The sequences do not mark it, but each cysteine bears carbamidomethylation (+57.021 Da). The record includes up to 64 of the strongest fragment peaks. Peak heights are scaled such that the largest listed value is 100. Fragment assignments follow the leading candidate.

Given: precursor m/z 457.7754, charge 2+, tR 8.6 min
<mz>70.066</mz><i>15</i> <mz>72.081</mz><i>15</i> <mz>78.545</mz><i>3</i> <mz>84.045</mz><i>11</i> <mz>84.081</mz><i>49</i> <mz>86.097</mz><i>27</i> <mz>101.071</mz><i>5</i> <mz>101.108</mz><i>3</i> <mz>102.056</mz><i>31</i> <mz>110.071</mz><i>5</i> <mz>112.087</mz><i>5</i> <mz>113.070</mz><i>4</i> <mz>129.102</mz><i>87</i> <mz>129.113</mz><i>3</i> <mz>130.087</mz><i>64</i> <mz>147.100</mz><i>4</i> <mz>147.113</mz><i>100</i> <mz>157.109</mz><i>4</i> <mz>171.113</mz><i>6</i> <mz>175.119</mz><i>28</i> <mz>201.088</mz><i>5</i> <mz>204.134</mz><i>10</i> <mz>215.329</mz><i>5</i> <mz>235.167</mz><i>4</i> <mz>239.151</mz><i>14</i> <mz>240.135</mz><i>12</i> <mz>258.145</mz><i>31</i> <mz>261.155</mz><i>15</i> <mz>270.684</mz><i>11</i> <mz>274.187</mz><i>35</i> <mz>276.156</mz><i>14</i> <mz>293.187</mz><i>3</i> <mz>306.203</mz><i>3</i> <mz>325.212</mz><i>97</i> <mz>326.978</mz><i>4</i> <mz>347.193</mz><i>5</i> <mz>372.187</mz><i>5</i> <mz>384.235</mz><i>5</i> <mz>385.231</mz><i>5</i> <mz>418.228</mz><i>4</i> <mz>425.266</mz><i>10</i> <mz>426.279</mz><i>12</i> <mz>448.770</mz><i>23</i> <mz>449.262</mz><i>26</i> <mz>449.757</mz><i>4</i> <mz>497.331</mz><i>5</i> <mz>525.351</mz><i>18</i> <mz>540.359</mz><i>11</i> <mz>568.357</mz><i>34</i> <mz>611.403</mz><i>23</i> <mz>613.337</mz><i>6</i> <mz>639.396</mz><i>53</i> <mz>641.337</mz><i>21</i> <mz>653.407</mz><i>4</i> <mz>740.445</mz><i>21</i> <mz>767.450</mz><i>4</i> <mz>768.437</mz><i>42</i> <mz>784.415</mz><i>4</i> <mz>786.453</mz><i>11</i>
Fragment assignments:
- 72.081: immonium V
- 84.045: immonium E-H2O
- 84.081: immonium K-NH3
- 86.097: immonium L/I
- 101.071: immonium Q
- 101.108: immonium K
- 102.056: immonium E
- 112.087: immonium R-NH3
- 129.102: y1-H2O
- 129.113: immonium R
- 130.087: y1-NH3
- 147.113: y1
- 201.088: int(AE)
- 239.151: b2-NH3
- 258.145: y2-H2O
- 276.156: y2
- 347.193: y3
- 384.235: b3
- 418.228: y4
- 448.770: precursor-H2O^2
- 449.262: precursor-NH3^2
- 540.359: a5
- 568.357: b5
- 611.403: a6
- 639.396: b6
- 740.445: a7
- 768.437: b7
Candidates, best first:
1) VRQLAAEK, probability 99%
Modifications: none; Molecular formula: C39H71N13O12; Calculated mass: 913.5345 Da; Mass error: +1.9 ppm; Intensity explained: 65%; Bonds covered: 5 of 7; Source protein: Polyribonucleotide nucleotidyltransferase (pnp, Q0RDT1); Location: 298-305; Observed mass: 913.536 Da; Order not fixed by the main ion series: V1-Q3
Probable co-eluting peptide: RVVAVQGGK [z=2] - y2 204.134, y3 261.155, b4 426.279, b5 525.351, b6 653.407, b8 767.450

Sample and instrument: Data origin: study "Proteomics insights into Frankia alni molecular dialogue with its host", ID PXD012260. The sample material stems from Frankia alni ACN14a. The sample: strain: ACN14a. Proteolytic enzyme: trypsin. The measurements were made on Q Exactive.